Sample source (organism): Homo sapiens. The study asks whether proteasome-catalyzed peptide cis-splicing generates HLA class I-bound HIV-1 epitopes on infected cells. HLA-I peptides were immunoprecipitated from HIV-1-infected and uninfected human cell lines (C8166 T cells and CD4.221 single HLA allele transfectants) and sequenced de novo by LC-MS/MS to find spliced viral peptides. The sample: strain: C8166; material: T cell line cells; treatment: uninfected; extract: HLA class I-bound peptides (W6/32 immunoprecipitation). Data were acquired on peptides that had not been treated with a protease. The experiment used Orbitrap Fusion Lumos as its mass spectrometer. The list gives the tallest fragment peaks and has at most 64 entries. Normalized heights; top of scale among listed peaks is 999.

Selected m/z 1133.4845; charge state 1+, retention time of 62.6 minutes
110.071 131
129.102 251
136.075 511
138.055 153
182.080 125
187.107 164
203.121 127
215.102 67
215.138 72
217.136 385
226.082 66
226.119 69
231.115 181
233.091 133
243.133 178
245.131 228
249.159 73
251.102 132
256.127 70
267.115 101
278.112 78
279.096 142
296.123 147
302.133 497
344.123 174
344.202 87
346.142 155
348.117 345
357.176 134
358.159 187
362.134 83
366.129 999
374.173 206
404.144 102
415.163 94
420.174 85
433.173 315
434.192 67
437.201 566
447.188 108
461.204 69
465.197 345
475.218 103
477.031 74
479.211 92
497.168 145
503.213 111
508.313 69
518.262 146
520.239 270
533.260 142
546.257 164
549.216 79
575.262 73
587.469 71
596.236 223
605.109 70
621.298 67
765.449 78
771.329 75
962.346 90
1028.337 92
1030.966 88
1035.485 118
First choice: YSDVMLENY
Match confidence: 99%
Could also be: n/a
Formula: C50H72N10O18S
Calculated mass: 1132.4747 Da
Precursor neutral mass: 1132.477 Da
Labelled peaks: b3 (366.129), a4 (437.201), Imm-Y (136.075), SDV internal (302.133), b4 (465.197), SDVM internal (433.173), y4-H2O (520.239), b5 (596.236), MLE internal (374.173), DVM internal (346.142), y2 (296.123), LEN internal (357.176), b2 (251.102), y1 (182.080), b4-H2O (447.188), VML internal (344.202), y2-H2O (278.112)